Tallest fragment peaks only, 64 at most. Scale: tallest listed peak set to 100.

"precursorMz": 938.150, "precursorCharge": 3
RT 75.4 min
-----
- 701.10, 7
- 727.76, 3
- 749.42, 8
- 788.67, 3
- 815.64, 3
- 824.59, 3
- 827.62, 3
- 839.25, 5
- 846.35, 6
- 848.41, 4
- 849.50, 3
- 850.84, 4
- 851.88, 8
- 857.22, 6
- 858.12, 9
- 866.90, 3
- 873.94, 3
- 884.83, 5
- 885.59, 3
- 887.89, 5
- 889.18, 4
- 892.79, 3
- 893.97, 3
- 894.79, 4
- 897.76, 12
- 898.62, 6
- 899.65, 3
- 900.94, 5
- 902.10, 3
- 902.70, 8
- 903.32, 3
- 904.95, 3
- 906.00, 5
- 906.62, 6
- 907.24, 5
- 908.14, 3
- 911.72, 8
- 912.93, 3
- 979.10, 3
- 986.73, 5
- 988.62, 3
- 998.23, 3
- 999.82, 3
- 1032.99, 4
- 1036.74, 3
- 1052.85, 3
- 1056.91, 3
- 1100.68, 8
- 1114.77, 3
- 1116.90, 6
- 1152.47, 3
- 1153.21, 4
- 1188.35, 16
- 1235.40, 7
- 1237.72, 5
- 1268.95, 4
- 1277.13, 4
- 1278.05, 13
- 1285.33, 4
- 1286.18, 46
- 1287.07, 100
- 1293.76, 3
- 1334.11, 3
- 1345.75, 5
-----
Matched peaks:
y7 749.42
y13 1345.75
y22 2+ 1188.35
y24 2+ 1286.18
y24 3+ 858.12
y24-NH3 2+ 1278.05
Best match: LKPVAAEVYEHTEGSTTSYYAVAVVK (almost certain, 99%)
Mods: none
Monoisotopic mass: 2811.4331 Da
Intensity explained: 22%
Protein match: Ovotransferrin (TFEW, Q4ADJ6)
Taxon: Gallus gallus
Observed mass: 2811.428 Da

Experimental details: The material is from Gallus gallus. The study asks how the proteome of the hen egg vitelline membrane changes during 28 days of egg storage at 4 °C and at 20 °C. Membranes from freshly laid eggs and from stored eggs were pooled (six pools of four eggs per condition) and analysed by label-free GeLC-MS/MS in technical triplicate. Sample details: strain: Lohmann Tradition laying hens; material: egg vitelline membrane; time: 0 days (freshly laid); treatment: none (freshly laid). Digestion was done with trypsin. Tandem mass spectra were obtained on LTQ Orbitrap Velos. The fragment scans are low resolution (about ±0.5 m/z).